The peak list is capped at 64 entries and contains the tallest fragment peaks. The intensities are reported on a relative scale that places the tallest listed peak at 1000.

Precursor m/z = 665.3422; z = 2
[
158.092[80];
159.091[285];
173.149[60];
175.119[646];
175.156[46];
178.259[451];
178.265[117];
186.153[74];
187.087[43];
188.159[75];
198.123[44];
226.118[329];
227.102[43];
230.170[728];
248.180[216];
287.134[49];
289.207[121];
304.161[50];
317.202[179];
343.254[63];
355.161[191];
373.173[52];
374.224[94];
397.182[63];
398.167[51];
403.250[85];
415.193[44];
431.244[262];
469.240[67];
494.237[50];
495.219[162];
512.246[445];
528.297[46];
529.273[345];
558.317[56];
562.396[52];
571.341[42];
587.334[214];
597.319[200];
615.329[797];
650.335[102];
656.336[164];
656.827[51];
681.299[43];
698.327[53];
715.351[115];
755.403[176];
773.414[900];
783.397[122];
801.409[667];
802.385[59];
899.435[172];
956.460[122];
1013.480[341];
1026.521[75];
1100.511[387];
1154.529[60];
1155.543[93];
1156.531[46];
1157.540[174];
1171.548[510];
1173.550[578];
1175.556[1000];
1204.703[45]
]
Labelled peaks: 158.092 y1-NH3 | 159.091 imm. W | 175.119 y1 | 198.123 int(PQ-CO) | 226.118 int(PQ) | 230.170 intact tag | 287.134 y2-NH3 | 289.207 a1 | 304.161 y2 | 317.202 b1 | 355.161 int(PQE) | 374.224 b2 | 403.250 a3 | 415.193 y3-NH3 | 431.244 b3 | 512.246 y4-NH3 | 528.297 b4 | 529.273 y4 | 587.334 a5 | 597.319 b5-H2O | 615.329 b5 | 656.336 precursor-H2O^2+ | 656.827 precursor-NH3^2+ | 698.327 y5-NH3 | 715.351 y5 | 773.414 a6 | 783.397 b6-H2O | 801.409 b6 | 802.385 y6 | 899.435 y7 | 956.460 y8 | 1013.480 y9 | 1026.521 b8
Best hit: (tmt)-SGGPSWPQER (0.99)
Modified residues: a TMT 6/10/11-plex tag on the N-terminus
Chemical formula: C55[13C]4H89N16[15N]O18
Matched intensity: 62%
Backbone bonds with an ion: 8 of 9
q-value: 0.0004
Measured neutral mass: 1328.670 Da

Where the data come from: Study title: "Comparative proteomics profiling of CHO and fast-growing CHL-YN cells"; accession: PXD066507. The sample was sourced from Cricetulus griseus. Recorded for this sample: tmt channels: CHO-K1-IgG cells, CHL-YN-IgG cells, lung tissue (triplicates); fraction: 23. Digested with trypsin. The peptide ions were fragmented by HCD; the mass spectrometer was Orbitrap Fusion Lumos.